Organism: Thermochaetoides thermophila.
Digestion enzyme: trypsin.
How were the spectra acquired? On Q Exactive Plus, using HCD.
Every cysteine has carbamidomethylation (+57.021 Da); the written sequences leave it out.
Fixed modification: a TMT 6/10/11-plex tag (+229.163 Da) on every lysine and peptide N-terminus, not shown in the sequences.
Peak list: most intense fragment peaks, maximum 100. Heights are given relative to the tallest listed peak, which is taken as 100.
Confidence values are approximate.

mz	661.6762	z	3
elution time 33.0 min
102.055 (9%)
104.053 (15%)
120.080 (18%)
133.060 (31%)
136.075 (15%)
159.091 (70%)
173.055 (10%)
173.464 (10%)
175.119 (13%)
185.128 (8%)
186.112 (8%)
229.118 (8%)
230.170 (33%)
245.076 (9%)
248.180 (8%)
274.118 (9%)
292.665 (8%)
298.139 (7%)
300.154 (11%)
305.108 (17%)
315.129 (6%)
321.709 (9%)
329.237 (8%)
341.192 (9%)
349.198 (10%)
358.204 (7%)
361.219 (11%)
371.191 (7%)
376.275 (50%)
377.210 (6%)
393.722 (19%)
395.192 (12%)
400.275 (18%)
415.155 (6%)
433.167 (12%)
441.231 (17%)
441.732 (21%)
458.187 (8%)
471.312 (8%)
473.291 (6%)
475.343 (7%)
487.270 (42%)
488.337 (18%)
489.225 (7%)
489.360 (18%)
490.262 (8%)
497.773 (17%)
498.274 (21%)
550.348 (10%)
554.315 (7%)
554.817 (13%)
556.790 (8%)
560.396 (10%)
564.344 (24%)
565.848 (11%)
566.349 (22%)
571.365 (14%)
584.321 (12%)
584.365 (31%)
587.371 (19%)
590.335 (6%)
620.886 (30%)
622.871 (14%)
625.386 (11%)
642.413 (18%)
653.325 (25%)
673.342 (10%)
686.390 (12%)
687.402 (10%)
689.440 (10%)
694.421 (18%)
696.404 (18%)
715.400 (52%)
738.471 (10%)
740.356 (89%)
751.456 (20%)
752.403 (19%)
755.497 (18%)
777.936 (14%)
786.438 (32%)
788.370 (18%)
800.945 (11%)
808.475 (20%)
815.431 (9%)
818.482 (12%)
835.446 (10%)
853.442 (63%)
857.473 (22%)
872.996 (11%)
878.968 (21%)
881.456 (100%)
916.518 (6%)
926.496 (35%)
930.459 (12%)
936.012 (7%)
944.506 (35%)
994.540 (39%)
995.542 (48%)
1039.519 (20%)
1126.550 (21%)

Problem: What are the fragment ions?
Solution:
175.119	y1 +R
361.219	y3 +VS
490.262	y4 +E
653.325	y5 +Y
740.356	y6 +S
853.442	y7 +L
1039.519	y8 +W
1126.550	y9 +S
329.237	b1 +V
400.275	b2 +A
584.365	b4 +PS
715.400	b5 +M
786.438	b6 +A
857.473	b7 +A
944.506	b8 +S
566.349	b4-H2O
926.496	b8-H2O
687.402	a5
102.055	Imm-E
104.053	Imm-M
136.075	Imm-Y
159.091	Imm-W
230.170	tag ion

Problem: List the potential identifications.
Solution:
- VAPSMAASWLSYEVSR (high, 99%)

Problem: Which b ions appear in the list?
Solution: b1, b2, b4, b5, b6, b7 and b8.

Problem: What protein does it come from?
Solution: Mitochondrial thiamine pyrophosphate carrier 1 (CTHT_0045240, G0S9B6, Chaetomium thermophilum), residues 324 to 339.

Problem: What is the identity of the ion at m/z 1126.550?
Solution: Ion: y9. m/z: 1126.550. Corresponds to the last 9 residues (SWLSYEVSR), charge 1+.

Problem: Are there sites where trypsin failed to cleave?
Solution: The peptide contains none.